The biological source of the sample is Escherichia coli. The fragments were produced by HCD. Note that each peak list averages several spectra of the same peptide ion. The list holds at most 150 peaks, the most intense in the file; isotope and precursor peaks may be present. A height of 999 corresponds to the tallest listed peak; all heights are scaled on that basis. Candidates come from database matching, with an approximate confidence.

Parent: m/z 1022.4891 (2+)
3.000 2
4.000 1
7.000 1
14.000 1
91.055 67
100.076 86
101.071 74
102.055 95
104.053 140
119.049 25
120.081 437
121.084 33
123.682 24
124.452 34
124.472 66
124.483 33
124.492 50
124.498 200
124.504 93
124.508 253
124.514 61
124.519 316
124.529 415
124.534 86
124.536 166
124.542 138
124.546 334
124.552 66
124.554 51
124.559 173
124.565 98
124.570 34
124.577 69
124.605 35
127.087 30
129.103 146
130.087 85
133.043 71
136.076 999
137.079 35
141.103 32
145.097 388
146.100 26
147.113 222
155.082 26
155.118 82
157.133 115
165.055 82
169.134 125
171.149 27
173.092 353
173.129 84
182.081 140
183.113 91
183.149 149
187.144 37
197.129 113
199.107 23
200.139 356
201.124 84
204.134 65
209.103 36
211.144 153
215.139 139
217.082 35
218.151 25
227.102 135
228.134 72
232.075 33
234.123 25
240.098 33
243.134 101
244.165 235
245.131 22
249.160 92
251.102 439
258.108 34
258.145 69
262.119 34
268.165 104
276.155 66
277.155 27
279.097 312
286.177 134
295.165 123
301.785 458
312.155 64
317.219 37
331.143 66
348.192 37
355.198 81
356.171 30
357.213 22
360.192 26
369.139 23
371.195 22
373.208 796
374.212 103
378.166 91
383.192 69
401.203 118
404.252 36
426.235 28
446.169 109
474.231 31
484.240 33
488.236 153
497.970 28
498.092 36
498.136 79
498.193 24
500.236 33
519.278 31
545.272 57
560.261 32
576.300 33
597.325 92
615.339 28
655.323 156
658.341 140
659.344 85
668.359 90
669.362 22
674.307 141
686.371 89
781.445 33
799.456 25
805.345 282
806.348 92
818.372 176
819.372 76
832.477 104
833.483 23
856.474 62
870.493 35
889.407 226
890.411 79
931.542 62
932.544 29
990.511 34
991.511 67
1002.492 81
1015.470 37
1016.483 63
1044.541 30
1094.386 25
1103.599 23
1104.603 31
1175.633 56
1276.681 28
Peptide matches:
* ATLDTLALY[Phospho]LAC[Carbamidomethyl]GIDPEK | 70%
* ATLDT[Phospho]LALYLAC[Carbamidomethyl]GIDPEK | 25%
Positional isomers that this scan does not fully resolve.
Protein: Tryptophan--tRNA ligase (trpS, P00954)
Residues: 59-76
Peak assignments under the best match:
* 102.055 = Imm-E
* 129.103 = y1-H2O+
* 130.087 = y1-NH3+
* 133.043 = Imm-C(cam)
* 136.076 = Imm-Y
* 137.079 = Imm-Y iso1
* 145.097 = a2+
* 146.100 = a2+ iso1
* 147.113 = y1+
* 155.082 = b2-H2O+
* 173.092 = b2+
* 258.145 = y2-H2O+
* 268.165 = b3-H2O+
* 276.155 = y2+
* 277.155 = y2+ iso1
* 286.177 = b3+
* 331.143 = int. C[Carbamidomethyl]GI
* 355.198 = y3-H2O+
* 373.208 = y3+
* 374.212 = y3+ iso1
* 383.192 = b4-H2O+
* 401.203 = b4+
* 446.169 = int. C[Carbamidomethyl]GID
* 484.240 = b5-H2O+
* 488.236 = y4+
* 597.325 = b6-H2O+
* 615.339 = b6+
* 658.341 = y6+
* 659.344 = y6+ iso1
* 668.359 = b7-H2O+
* 669.362 = b7-H2O+ iso1
* 686.371 = b7+
* 781.445 = b8-H2O+
* 799.456 = b8+
* 818.372 = y7+
* 819.372 = y7+ iso1
* 889.407 = y8+
* 890.411 = y8+ iso1
* 1002.492 = y9+